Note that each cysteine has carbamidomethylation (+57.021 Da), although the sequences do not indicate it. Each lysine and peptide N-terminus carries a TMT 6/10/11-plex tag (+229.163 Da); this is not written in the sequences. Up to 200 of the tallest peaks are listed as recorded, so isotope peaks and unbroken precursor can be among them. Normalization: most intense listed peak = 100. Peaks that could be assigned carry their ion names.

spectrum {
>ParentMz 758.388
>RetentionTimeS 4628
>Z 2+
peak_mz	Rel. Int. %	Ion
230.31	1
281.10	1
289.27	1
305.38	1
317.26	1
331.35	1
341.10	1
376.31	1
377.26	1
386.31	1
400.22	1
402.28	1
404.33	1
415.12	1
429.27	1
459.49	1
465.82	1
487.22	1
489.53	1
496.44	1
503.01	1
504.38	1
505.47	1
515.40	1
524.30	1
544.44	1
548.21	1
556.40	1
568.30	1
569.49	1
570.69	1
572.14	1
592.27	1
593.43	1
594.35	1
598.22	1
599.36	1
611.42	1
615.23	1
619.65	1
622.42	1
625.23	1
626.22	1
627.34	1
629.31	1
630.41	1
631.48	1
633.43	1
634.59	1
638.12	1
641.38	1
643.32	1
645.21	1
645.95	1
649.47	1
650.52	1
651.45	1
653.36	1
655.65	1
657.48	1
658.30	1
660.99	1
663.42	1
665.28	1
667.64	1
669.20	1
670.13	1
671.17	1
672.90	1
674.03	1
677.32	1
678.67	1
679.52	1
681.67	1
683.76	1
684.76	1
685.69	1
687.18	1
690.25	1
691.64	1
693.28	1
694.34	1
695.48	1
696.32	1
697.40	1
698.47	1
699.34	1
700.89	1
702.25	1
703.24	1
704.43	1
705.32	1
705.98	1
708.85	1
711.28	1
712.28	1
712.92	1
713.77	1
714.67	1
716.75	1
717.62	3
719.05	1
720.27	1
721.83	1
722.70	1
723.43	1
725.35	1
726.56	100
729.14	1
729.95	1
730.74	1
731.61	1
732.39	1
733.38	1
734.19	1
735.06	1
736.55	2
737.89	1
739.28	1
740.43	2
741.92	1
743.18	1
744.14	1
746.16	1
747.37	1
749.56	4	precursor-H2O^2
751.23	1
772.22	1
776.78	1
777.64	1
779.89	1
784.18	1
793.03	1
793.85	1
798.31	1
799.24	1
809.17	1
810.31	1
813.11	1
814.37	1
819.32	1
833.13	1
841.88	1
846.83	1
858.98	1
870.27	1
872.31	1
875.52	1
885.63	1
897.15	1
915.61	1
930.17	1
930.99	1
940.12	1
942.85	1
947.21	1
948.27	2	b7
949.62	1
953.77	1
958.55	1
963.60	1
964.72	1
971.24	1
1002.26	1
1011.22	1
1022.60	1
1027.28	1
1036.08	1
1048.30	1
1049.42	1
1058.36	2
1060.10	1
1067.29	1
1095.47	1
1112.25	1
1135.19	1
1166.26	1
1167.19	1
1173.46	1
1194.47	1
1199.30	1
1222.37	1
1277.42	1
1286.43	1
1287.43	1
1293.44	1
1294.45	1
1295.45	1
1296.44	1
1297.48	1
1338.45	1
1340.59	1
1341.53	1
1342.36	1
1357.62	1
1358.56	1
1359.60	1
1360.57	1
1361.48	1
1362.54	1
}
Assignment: SSTNLSEFVM[+15.9949]R
Est. probability: 0.60
Observed mass: 1514.761 Da

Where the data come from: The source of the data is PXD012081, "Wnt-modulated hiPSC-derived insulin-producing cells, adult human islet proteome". Taxonomy: Homo sapiens. Sample conditions: run type: fraction series; material: hiPSC-derived pancreatic endocrine cells and adult pancreatic islets (mixed in TMT pool); extract: basic pH reversed-phase peptide fraction. Proteins were subjected to digestion with trypsin. The instrument was Orbitrap Fusion, and the fragmentation method was CID. Fragment masses are of low resolution, good to about 0.5 m/z.